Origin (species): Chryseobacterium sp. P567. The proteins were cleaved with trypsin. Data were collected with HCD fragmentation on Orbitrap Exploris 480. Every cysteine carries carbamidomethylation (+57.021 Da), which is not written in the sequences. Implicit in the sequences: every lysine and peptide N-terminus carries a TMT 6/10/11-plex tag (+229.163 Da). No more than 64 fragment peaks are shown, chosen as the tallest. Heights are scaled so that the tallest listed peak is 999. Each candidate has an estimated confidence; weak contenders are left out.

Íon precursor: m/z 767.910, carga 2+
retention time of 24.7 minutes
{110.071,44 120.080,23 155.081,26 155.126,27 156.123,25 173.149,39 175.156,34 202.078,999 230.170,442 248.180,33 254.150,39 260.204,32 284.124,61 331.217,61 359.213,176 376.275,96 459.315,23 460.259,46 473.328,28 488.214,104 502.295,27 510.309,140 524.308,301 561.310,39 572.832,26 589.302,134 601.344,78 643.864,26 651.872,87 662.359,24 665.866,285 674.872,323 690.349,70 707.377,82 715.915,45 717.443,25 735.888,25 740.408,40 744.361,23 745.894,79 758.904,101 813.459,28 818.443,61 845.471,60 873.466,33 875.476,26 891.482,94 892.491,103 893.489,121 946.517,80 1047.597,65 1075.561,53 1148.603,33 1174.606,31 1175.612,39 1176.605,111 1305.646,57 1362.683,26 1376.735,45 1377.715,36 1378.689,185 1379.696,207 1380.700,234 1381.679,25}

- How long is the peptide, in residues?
  Residue count: 9.

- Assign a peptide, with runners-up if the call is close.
  1. ETETKPGEW, probability 0.99

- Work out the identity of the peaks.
  230.170  whole tag
524.308  b5(2+)
665.866  b8(2+)
359.213  b1
589.302  b3
1176.605  y8
488.214  y4
758.904  p-H2O(2+)
946.517  y6
601.344  b7(2+)
690.349  b4
331.217  a1
284.124  internal PGE
845.471  y5
1075.561  y7
460.259  b2
561.310  a3
572.832  b6(2+)
662.359  a4

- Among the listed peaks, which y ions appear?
  y4, y5, y6, y7 and y8.

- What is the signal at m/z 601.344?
  m/z 601.344 corresponds to b7(2+), i.e. the first 7 residues (ETETKPG), charge 2+.

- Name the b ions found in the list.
  b1, b2, b3, b4, b5, b6, b7 and b8.